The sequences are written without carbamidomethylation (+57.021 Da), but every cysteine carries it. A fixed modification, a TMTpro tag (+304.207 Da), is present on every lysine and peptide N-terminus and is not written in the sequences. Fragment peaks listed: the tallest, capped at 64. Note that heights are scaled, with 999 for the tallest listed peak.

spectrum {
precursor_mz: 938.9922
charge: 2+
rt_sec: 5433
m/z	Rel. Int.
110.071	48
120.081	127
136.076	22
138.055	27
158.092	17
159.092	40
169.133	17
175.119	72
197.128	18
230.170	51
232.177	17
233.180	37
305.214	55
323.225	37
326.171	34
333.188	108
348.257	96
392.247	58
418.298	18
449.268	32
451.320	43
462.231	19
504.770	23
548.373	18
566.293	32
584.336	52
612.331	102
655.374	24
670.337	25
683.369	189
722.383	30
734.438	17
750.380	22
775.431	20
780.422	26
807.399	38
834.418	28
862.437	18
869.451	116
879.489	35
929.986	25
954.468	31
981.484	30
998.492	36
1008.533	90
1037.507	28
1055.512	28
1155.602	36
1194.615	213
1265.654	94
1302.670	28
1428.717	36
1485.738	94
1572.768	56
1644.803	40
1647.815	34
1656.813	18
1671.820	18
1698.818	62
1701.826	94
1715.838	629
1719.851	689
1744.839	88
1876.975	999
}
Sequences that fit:
#1 SGYAPVEFFLEGTR (secure)
Mods: only the fixed ones
Formula: C81[13C]7H130N18[15N]2O25
Calculated mass: 1875.9692 Da
Precursor mass error: +0.4 ppm
Matched intensity: 52%
Cleavages seen: 12 of 13
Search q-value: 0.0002
Protein: Dihydroxyacetone phosphate acyltransferase (Gnpat, Q9ES71)
Location: 232-245
Taxon: Rattus norvegicus
Neutral mass: 1875.970 Da
Residues whose order the peaks leave open: G12-T13
Labelled peaks:
ion	m/z
Imm-F	120.081
Imm-Y	136.076
y1-NH3	158.092
y1	175.119
tag ion	305.214
int. PVE	326.171
y3	333.188
b1	392.247
b2	449.268
y4	462.231
a3	584.336
b3	612.331
a4	655.374
b4	683.369
y6	722.383
b5	780.422
y7	869.451
b6	879.489
p-H2O^2	929.986
y8	998.492
b7	1008.533
b8	1155.602
y10	1194.615
y11	1265.654
b9	1302.670
y12	1428.717
y13	1485.738
p	1876.975

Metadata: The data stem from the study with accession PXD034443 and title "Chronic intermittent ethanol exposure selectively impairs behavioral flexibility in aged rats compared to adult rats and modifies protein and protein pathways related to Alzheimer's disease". The sample is from Rattus norvegicus. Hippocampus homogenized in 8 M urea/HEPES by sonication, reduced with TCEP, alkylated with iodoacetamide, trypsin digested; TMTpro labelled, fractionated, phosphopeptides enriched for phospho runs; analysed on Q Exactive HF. Conditions of this sample: material: hippocampus; time: aged (70 weeks old at start); tmt mix: ethanol gavage and water gavage rats; fraction: 17. The peptides result from digestion with trypsin. Spectrometer: Q Exactive HF.